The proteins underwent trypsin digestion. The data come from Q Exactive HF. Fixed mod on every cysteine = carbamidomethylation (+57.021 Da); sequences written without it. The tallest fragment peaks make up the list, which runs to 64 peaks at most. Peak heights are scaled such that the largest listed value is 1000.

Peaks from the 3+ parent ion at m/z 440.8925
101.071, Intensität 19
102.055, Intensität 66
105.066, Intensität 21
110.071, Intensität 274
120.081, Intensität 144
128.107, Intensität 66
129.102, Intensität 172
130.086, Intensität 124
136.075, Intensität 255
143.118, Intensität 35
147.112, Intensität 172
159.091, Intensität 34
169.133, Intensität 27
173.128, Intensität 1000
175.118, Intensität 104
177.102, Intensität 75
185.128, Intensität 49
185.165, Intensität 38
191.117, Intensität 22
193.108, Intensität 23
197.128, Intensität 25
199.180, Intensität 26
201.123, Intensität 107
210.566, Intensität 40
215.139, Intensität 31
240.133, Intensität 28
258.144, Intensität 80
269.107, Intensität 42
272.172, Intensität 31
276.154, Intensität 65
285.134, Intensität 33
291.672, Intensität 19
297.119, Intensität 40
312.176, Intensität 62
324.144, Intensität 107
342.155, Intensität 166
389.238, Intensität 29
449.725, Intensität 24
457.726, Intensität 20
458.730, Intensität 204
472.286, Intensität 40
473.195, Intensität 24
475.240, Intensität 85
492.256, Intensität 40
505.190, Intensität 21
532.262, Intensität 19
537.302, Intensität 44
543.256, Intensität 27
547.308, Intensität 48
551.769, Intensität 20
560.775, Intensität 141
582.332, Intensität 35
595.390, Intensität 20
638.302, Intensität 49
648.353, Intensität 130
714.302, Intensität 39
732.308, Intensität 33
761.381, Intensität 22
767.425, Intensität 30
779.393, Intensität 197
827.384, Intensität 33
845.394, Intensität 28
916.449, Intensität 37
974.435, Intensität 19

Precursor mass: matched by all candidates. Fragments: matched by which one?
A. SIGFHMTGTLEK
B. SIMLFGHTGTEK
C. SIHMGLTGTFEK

Option A.

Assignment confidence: very strong
Annotation: 147.11 = y1, 276.15 = y2, 389.24 = y3, 547.31 = y5, 648.35 = y6, 779.39 = y7, 916.45 = y8, 458.73 = y8++, 532.26 = y9++, 560.78 = y10++, 201.12 = b2, 258.14 = b3, 129.10 = y1-H2O, 130.09 = y1-NH3, 761.38 = y7-H2O, 449.73 = y8-H2O++, 551.77 = y10-H2O++, 240.13 = b3-H2O, 173.13 = a2, 197.13 = TL-H2O internal, 215.14 = TL internal, 269.11 = HM internal, 285.13 = FH internal, 342.16 = GFH internal, 473.20 = GFHM internal, 102.06 = imm(E), 110.07 = imm(H), 120.08 = imm(F)